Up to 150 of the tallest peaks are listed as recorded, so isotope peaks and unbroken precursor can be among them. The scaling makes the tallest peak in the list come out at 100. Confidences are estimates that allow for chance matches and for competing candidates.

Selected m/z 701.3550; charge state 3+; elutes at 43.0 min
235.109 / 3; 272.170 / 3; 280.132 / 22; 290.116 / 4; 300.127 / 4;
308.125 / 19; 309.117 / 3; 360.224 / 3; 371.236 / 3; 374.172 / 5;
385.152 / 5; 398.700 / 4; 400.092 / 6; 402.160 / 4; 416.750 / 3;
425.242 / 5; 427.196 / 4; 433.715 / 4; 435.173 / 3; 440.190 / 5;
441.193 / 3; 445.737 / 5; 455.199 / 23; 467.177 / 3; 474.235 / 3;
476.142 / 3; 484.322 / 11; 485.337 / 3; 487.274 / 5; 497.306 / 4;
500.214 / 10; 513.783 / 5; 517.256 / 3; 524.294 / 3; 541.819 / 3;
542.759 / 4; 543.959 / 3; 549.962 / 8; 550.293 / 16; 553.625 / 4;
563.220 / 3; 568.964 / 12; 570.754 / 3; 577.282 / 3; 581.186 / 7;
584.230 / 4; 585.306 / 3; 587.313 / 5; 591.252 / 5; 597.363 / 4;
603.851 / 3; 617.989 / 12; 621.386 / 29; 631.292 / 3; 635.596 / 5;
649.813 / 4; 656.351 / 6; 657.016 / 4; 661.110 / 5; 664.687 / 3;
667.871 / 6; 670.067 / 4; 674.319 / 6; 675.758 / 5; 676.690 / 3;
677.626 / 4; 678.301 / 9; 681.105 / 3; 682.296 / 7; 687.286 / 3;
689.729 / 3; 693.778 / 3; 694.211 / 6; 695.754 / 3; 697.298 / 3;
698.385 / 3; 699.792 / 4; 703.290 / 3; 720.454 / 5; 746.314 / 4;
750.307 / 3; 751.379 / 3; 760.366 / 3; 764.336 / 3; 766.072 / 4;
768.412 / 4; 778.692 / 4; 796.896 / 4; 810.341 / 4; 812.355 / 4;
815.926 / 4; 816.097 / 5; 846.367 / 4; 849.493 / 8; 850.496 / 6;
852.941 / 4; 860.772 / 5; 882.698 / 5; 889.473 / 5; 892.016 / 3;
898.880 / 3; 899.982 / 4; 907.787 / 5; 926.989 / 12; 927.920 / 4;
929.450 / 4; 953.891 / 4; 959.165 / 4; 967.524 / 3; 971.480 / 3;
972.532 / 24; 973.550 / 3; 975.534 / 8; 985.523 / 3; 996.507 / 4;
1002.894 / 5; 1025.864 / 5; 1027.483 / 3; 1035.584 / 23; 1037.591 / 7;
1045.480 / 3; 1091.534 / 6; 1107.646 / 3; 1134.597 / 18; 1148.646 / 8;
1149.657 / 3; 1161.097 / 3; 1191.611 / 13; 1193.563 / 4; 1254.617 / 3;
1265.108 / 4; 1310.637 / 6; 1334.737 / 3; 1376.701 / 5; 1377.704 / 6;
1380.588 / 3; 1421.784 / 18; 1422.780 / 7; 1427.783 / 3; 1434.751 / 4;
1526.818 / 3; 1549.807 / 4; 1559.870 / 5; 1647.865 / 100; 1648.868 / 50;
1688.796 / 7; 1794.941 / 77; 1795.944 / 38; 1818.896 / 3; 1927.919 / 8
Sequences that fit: {"(cam)-SYFPESWLWEVHLVPR": "likely"}
Assigned peaks:
272.170 → y2+
280.132 → a2+
290.116 → b2-H2O+
308.125 → b2+
371.236 → y3+
374.172 → FPE internal
427.196 → a3+
455.199 → b3+
484.322 → y4+
500.214 → PESW internal
549.962 → y13+++
550.293 → y13+++ isotope
621.386 → y5+
667.871 → y10++
720.454 → y6+
750.307 → b6-H2O+
815.926 → y13-NH3++
849.493 → y7+
850.496 → y7+ isotope
889.473 → y14-NH3++
1035.584 → y8+
1148.646 → y9+
1149.657 → y9+ isotope
1334.737 → y10+
1421.784 → y11+
1422.780 → y11+ isotope
1647.865 → y13+
1648.868 → y13+ isotope
1794.941 → y14+
1795.944 → y14+ isotope
1927.919 → b15+

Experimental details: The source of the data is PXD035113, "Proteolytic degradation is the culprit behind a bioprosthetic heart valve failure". Sample: Homo sapiens. Digest: trypsin. Measured on maXis.